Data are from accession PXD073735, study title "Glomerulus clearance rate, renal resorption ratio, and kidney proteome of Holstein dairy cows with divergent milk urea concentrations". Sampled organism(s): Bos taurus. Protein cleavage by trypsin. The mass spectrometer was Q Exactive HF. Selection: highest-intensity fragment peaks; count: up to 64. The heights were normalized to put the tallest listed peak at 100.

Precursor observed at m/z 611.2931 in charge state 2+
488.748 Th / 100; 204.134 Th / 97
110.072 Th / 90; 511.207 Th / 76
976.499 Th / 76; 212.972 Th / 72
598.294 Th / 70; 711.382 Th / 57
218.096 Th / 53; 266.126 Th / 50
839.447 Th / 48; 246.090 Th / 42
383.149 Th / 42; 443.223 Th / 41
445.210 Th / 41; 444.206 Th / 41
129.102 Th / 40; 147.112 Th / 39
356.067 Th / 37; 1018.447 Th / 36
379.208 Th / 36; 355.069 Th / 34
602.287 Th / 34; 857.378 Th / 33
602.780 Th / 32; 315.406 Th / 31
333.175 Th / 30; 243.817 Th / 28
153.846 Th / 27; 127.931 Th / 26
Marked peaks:
147.112,y1
204.134,y2
333.175,y3
598.294,y5
711.382,y6
839.447,y7
976.499,y8
488.748,y8^2
246.090,b2
383.149,b3
511.207,b4
445.210,b7^2
1018.447,b8
129.102,y1-18
443.223,y4-18
444.206,y4-17
218.096,a2
602.287,prec-18^2
602.780,prec-17^2
266.126,int(HQ)
379.208,int(HQL)
110.072,H immonium
Matches: {"AC(pam)HQLHQEGK": "99%"}
Formula: C50H80N18O16S
Calculated monoisotopic mass: 1220.5720 Da
Explained intensity: 80%
Backbone bonds with an ion: 7 of 9
Observed mass: 1220.572 Da